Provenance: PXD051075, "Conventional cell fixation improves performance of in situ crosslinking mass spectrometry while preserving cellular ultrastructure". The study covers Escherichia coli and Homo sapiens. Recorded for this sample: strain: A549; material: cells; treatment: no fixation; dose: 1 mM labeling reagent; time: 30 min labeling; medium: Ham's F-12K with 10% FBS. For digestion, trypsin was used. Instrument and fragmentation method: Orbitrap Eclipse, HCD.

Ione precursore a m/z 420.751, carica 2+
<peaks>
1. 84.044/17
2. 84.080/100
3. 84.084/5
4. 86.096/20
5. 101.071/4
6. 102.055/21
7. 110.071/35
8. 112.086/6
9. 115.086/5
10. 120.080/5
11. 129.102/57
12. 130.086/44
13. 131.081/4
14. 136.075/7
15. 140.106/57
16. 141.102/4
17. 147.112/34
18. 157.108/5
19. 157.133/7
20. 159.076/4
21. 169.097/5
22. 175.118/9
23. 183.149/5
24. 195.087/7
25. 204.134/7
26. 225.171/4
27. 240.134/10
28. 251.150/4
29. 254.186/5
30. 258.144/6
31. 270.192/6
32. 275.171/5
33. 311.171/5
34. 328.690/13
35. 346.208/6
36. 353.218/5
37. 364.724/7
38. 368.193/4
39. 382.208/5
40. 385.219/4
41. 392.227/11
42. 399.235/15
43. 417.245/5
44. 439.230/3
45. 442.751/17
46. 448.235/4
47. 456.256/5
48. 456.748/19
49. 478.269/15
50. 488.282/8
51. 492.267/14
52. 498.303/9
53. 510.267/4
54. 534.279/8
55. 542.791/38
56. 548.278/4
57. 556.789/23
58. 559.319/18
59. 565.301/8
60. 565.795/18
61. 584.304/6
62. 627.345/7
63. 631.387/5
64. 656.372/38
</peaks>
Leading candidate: K[Propionyl]PAAAAGAK (prob. 0.65); alternatively [Propionyl]-KPAAAAGAK (prob. 0.25)
The site of the modification is ambiguous.
Protein's organism: Homo sapiens
Fragment ions (top candidate):
- immonium K-NH3, 84.080
- y1-H2O, 129.102
- y1-NH3, 130.086
- y1, 147.112
- a1, 157.133
- internal PAA, 240.134
- a2, 254.186
- y3-NH3, 258.144
- y3, 275.171
- internal PAAA, 311.171
- y8++, 328.690
- y4, 346.208
- b3, 353.218
- internal PAAAA, 382.208
- y5, 417.245
- internal PAAAAG, 439.230
- b5-NH3, 478.269
- y6, 488.282
- y7, 559.319
- y8, 656.372